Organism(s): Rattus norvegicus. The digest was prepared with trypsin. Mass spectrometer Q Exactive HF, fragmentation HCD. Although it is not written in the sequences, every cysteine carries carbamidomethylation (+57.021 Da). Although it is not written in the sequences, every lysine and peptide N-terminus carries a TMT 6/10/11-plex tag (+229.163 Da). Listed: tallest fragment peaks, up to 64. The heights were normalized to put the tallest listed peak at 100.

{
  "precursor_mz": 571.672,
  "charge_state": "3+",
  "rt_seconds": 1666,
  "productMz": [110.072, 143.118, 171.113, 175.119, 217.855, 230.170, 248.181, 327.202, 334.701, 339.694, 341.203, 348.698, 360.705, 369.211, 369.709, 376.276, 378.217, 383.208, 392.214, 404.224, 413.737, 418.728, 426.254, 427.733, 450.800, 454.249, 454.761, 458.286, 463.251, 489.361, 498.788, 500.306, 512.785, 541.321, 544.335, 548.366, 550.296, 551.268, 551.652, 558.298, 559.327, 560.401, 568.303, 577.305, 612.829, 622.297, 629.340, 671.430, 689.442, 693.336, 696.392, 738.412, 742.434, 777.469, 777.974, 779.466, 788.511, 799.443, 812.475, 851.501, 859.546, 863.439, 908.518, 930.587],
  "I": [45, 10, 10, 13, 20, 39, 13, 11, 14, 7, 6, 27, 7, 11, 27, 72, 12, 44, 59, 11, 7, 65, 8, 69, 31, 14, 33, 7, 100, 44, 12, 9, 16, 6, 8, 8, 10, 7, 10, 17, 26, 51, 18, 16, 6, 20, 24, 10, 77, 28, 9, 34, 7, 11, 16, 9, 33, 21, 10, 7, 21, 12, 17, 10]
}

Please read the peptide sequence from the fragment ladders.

The precursor appears at m/z 571.672 with charge 3+; its neutral mass is 1711.994 Da.

With water plus a proton (19.018) as the starting point, the y ladder from the C-terminus reads:
y1 376.276: +357.258 = K(+229.16)
y2 489.361: +113.085 = L/I
y3 560.401: +71.040 = A
y4 689.442: +129.041 = E
y5 788.511: +99.069 = V
y6 859.546: +71.035 = A
y7 930.587: +71.041 = A
MH+ minus the last y ion: 782.41 = a gap that this step does not resolve

Starting from a proton (1.007), the b series reads from the N-terminus:
b2 458.286: +457.279 = possibly D + L/I, or E + V, after taking off the terminal +229.16
b3 559.327: +101.041 = T
b4 696.392: +137.065 = H

Given the precursor mass, the b ion at 696.392 and the y ion at 930.587 break bonds that are 87.03 apart: S

What the steps support is {457.279}THSAAVEALK; they leave the rest open. Any L could be I.

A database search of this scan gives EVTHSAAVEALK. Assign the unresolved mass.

- [+229.1629]-EV: calculated 457.274, observed 457.279
Whole peptide: calculated 1711.987 Da, measured 1711.994.

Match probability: 99%
Peak annotations:
376.28: y1
489.36: y2
560.40: y3
689.44: y4
788.51: y5
859.55: y6
930.59: y7
458.29: b2
559.33: b3
696.39: b4
348.70: b4^2
392.21: b5^2
427.73: b6^2
463.25: b7^2
512.79: b8^2
577.31: b9^2
612.83: b10^2
671.43: y4-H2O
500.31: y8-H2O^2
541.32: b3-H2O
339.69: b4-H2O^2
383.21: b5-H2O^2
418.73: b6-H2O^2
454.25: b7-H2O^2
568.30: b9-H2O^2
143.12: internal AV-CO
171.11: internal AV
110.07: immonium H
230.17: tag ion
Another precursor seems to contribute: HGGSLGLGLAAM[+15.9949]GTAR, charge 3, m/z 571.98; its peaks: y1 175.12, y4 404.22, y6 622.30, y7 693.34, b6 738.41, b7 851.50, y9 863.44, b8 908.52